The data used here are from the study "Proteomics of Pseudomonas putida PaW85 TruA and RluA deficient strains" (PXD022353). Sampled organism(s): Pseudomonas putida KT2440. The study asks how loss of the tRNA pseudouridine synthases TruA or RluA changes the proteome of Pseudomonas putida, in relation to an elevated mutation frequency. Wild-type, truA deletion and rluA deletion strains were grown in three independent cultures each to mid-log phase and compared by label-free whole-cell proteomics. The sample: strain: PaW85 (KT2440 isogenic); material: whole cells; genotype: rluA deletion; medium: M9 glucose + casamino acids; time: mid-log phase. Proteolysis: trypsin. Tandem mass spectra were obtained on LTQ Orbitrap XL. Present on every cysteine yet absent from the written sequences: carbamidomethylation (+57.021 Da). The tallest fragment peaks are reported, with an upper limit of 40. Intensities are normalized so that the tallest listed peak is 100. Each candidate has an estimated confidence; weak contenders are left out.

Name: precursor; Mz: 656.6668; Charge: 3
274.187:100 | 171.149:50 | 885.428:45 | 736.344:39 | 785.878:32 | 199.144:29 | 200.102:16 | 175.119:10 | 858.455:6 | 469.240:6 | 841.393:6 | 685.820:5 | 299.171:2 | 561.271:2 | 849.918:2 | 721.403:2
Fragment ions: 171.15 is a2; 175.12 is y1; 199.14 is b2; 200.10 is int(AQ); 299.17 is int(VAQ); 685.82 is y11(2+); 721.40 is y6; 736.34 is y12(2+); 785.88 is y13(2+); 841.39 is y14-17(2+); 858.46 is y7; 885.43 is y15(2+)
Possible sequences:
- VVAQVTCNTHHQALAYR | 99%
Modifications: only the fixed ones; Precursor mass error: -0.5 ppm; Intensity explained: 69%; Backbone bonds with an ion: 7 of 16; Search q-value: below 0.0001; Protein: Glycosyl transferase, group 2 family protein (PP_1792, Q88LY4); Position in protein: 158-174; Species: Pseudomonas putida; Order not shown by the fragments: A3-Q4, C7-H10, Q12-Y16